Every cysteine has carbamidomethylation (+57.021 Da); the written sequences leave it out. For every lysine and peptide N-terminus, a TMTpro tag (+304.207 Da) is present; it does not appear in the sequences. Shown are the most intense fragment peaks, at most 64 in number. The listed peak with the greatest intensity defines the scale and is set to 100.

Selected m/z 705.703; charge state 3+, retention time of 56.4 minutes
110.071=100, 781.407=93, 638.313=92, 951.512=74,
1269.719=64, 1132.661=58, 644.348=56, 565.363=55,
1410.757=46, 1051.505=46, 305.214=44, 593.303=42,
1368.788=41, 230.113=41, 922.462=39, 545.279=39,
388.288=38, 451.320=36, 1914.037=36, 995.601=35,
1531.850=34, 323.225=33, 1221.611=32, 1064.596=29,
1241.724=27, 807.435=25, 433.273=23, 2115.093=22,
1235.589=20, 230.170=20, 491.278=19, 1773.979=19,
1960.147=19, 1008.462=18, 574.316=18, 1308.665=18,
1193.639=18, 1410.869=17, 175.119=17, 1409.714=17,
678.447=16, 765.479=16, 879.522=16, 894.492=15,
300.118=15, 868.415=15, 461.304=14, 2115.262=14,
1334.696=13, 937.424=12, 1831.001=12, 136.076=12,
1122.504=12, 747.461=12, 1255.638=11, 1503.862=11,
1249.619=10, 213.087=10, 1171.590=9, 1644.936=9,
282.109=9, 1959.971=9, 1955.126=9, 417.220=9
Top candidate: QCLTDELGLHVQQNR, confident
Mods: only the fixed ones
Formula: C82[13C]7H148N26[15N]2O29S
Intensity explained: 43%
Observed mass: 2114.087 Da
Assignments:
* 110.071 = imm. H
* 781.407 = y6
* 951.512 = y8
* 644.348 = y5
* 1051.505 = b6
* 305.214 = tag ion
* 593.303 = b2
* 922.462 = b5
* 545.279 = y4
* 1221.611 = b8
* 1064.596 = y9
* 807.435 = b4
* 433.273 = b1
* 2115.093 = precursor
* 1308.665 = y11
* 1193.639 = y10
* 175.119 = y1
* 1409.714 = y12
* 894.492 = y7
* 1334.696 = b9
* 417.220 = y3

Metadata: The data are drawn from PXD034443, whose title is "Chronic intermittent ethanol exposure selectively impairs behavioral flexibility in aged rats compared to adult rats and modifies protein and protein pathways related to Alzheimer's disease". Sample: Rattus norvegicus. The sample: material: hippocampus; time: young adult (8 weeks old at start); tmt mix: ethanol gavage and water gavage rats; fraction: 21. The peptides come from proteins digested with trypsin. Acquired on Q Exactive HF.